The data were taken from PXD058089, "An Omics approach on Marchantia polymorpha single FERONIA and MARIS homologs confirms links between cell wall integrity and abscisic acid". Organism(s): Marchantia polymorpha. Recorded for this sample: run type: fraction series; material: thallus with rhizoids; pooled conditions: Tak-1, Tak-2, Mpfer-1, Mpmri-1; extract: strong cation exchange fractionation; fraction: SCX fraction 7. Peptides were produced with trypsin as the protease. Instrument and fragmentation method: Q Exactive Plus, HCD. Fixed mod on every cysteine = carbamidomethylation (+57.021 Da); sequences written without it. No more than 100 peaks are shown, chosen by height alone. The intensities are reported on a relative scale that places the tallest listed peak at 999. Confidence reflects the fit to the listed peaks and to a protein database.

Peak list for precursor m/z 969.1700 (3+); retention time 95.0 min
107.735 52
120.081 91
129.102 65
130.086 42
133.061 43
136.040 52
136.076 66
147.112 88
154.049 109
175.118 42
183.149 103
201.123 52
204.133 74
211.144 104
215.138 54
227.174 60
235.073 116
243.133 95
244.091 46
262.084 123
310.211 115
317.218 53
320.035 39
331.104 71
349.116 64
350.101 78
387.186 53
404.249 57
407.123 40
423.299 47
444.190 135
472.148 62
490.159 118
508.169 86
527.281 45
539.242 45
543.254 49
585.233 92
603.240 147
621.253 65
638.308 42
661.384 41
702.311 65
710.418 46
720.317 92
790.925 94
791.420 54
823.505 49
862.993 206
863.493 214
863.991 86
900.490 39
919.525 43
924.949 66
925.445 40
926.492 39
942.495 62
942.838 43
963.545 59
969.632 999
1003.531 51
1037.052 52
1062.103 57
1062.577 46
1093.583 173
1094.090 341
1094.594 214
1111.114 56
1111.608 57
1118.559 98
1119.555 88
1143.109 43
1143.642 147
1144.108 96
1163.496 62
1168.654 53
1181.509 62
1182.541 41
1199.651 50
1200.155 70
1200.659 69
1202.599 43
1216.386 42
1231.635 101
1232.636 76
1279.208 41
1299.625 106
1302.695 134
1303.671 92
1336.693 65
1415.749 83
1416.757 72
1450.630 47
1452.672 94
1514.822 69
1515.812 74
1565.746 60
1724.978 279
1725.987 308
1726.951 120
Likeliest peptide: SM[Oxidation]DGTLVNM[Oxidation]SIPIVLAIDDVQKESIGK
Posterior probability: 99%
Could also be: none found
PTMs: oxidation on M2 and oxidation on M9
Monoisotopic mass: 2904.4824 Da
Error: +2.0 ppm
Intensity explained: 51%
Bonds covered: 19 of 26
Source protein: sulfate adenylyltransferase (AXG93_2767s1070, A0A176VUX1)
Organism: Marchantia polymorpha
Observed mass: 2904.488 Da
Assignments: 1094.090 [y20(2+) 13C], 1725.987 [y16 13C], 1724.978 [y16], 863.493 [y16(2+) 13C], 1094.594 [y20(2+) 13C2], 862.993 [y16(2+)], 1093.583 [y20(2+)], 603.240 [b6-18], 1302.695 [y12], 490.159 [b5-18], 235.073 [b2], 310.211 [internal-PIV], 1231.635 [y11], 1118.559 [y10], 720.317 [b7], 147.112 [y1], 1119.555 [y10 13C], 863.991 [y16(2+) 13C2], 508.169 [b5], 1415.749 [y13], 350.101 [b3], 1232.636 [y11 13C], 204.133 [y2], 1515.812 [y14 13C], 1416.757 [y13 13C], 331.104 [internal-NM[Oxidation]S-18], 1200.155 [y22(2+) 13C], 1200.659 [y22(2+) 13C2], 1514.822 [y14], 621.253 [b6], 129.102 [y1-18], 702.311 [b7-18], 349.116 [internal-NM[Oxidation]S], 1181.509 [b11], 1163.496 [b11-18], 1111.608 [y21-64(2+) 13C], 404.249 [y4], 1111.114 [y21-64(2+)], 387.186 [internal-DGTL], 317.218 [y3], 1003.531 [y9], 1199.651 [y22(2+)], 919.525 [y17(2+)], 1143.109 [y21(2+)], 130.086 [y1-17], 661.384 [y6], 407.123 [b4]